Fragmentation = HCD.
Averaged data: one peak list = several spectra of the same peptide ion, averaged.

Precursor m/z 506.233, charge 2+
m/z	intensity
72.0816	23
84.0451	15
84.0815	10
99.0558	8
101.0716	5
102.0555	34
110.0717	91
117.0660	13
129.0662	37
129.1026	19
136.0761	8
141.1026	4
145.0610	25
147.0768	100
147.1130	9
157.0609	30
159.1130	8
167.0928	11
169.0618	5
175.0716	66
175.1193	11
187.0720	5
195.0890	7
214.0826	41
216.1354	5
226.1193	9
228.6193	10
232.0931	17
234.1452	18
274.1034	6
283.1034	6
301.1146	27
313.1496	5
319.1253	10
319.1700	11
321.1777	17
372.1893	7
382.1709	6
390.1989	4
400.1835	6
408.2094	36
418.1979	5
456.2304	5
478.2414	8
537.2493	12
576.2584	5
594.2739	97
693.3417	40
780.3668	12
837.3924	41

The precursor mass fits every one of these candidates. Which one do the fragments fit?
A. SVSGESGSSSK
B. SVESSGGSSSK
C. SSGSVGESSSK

Answer: C

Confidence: 0.99
Peak labels: 72.0816 imm. V, 84.0451 imm. E-H2O, 84.0815 imm. K-NH3, 102.0555 imm. E, 117.0660 internal SG-CO, 129.1026 y(1)-H2O, 145.0610 internal SG, 147.0768 a(2), 147.1130 y(1), 157.0609 b(2)-H2O, 169.0618 internal GE-H2O, 175.0716 b(2), 187.0720 internal GE, 214.0826 b(3)-H2O, 216.1354 y(2)-H2O, 232.0931 b(3), 234.1452 y(2), 274.1034 internal GES, 301.1146 b(4)-H2O, 319.1253 b(4), 321.1777 y(3), 390.1989 y(4)-H2O, 400.1835 b(5)-H2O, 408.2094 y(4), 418.1979 b(5), 537.2493 y(5), 576.2584 y(6)-H2O, 594.2739 y(6), 693.3417 y(7), 780.3668 y(8), 837.3924 y(9)